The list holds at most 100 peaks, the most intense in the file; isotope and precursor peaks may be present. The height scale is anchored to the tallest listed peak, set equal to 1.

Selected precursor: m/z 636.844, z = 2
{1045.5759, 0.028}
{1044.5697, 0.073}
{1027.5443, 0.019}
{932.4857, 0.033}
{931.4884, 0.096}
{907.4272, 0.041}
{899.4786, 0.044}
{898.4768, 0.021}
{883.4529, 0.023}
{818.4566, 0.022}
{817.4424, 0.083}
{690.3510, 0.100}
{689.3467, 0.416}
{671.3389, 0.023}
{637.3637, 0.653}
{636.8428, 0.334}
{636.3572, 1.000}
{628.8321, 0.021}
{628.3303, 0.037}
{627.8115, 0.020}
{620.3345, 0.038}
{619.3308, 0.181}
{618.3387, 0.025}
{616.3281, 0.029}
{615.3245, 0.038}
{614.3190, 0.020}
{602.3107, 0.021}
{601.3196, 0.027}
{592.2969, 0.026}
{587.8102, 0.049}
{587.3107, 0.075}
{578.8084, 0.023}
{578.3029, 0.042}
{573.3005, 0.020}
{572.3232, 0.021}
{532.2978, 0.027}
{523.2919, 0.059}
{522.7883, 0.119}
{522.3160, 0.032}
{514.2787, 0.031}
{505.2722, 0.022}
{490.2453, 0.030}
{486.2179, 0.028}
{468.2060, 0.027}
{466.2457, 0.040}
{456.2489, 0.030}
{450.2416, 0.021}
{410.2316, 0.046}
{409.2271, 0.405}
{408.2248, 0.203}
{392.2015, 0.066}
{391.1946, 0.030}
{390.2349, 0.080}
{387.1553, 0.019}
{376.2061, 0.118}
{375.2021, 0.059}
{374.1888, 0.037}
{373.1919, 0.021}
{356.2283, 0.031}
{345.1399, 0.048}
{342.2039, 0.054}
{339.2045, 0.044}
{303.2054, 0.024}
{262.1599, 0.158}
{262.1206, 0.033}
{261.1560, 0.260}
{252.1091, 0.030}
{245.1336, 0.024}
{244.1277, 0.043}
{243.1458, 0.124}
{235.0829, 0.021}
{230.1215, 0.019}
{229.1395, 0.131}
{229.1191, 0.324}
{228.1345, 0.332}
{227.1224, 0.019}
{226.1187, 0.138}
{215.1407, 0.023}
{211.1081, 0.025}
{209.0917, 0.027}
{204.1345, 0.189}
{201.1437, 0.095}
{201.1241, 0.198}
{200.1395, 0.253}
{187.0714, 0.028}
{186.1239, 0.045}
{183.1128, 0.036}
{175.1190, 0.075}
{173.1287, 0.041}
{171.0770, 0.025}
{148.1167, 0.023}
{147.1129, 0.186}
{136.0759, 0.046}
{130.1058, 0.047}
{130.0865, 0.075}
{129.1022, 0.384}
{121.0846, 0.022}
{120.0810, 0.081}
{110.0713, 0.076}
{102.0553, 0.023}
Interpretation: VELNKPSDSVGK (confidence 99%)
PTMs: none
Elemental formula: C54H93N15O20
Calculated monoisotopic mass: 1271.6721 Da
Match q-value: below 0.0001
Observed mass: 1271.673 Da
Residues whose order the peaks leave open: S7-D8
Peaks accounted for: 102.06 imm(E), 129.10 y1-H2O, 130.09 y1-NH3, 130.11 y1-H2O isotope, 147.11 y1, 148.12 y1 isotope, 186.12 y2-H2O, 200.14 int. LN-CO, 201.12 a2, 204.13 y2, 211.11 b2-H2O, 226.12 int. SVG-H2O, 227.12 int. SVG-H2O isotope, 228.13 int. LN, 229.12 b2, 229.14 int. LN isotope, 230.12 b2 isotope, 243.15 int. NK, 244.13 int. SVG, 303.21 y3, 342.20 b3, 356.23 int. LNK, 376.21 b7-NH3++, 390.23 y4, 409.23 y8++, 456.25 b4, 466.25 y9++, 486.22 int. PSDSV, 514.28 y10-NH3++, 522.79 y10++, 523.29 y10++ isotope, 578.30 y11-H2O++, 578.81 y11-H2O++ isotope, 587.31 y11++, 587.81 y11++ isotope, 592.30 y6, 628.33 parent-NH3++, 628.83 parent-NH3++ isotope, 636.84 parent++, 671.34 y7-H2O, 689.35 y7, 690.35 y7 isotope, 817.44 y8, 883.45 b8, 931.49 y9, 932.49 y9 isotope, 1027.54 y10-NH3, 1044.57 y10, 1045.58 y10 isotope

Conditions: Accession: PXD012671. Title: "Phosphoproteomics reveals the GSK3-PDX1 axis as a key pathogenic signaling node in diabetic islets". The study covers Homo sapiens and Mus musculus. Sample conditions: material: pancreatic islets. The digesting enzyme was trypsin. Measured on Q Exactive (HCD).